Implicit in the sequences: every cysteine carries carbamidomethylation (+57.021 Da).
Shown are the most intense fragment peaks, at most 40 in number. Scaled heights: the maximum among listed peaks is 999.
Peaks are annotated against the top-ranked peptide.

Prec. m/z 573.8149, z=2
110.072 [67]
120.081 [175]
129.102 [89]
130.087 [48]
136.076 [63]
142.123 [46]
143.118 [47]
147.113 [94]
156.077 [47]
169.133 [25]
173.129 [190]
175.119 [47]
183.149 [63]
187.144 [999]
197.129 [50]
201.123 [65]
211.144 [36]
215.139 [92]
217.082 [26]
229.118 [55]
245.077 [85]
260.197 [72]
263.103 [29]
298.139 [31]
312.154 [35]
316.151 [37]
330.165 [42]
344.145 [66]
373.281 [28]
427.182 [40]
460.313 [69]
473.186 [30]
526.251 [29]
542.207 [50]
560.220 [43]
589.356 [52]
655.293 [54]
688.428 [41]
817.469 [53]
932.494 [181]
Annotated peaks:
| m/z | ion |
|---|---|
| 147.113 | y1 |
| 260.197 | y2 |
| 373.281 | y3 |
| 460.313 | y4 |
| 589.356 | y5 |
| 688.428 | y6 |
| 817.469 | y7 |
| 932.494 | y8 |
| 215.139 | b2 |
| 330.165 | b3 |
| 129.102 | y1-H2O |
| 130.087 | y1-NH3 |
| 197.129 | b2-H2O |
| 312.154 | b3-H2O |
| 187.144 | a2 |
| 173.129 | int. SL-CO |
| 201.123 | int. SL |
| 217.082 | int. ES |
| 229.118 | int. ID |
| 245.077 | int. DE |
| 298.139 | int. VES-H2O |
| 316.151 | int. VES |
| 344.145 | int. DEV |
| 473.186 | int. DEVE |
Candidate: TIDEVESLIK, almost certain
Chemical formula: C50H87N11O19; Monoisotopic mass: 1145.6180 Da; Precursor mass error: -2.4 ppm; Cleavages seen: 8 of 9; Cleavage: one end was not made by the enzyme; Order not fixed by the main ion series: T1-I2

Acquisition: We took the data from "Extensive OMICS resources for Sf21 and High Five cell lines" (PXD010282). The study covers Spodoptera frugiperda and Trichoplusia ni. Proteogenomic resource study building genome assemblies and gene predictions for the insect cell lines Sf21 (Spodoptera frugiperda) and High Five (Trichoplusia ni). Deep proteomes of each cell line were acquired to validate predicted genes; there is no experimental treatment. The sample: strain: Sf21; material: cells; extract: tryptic peptides, high pH reversed-phase prefractionated; method: MaxQuant Andromeda peak list, HCD FTMS. For digestion, trypsin was used. Charge deconvolution was applied to those fragments whose charge was readable.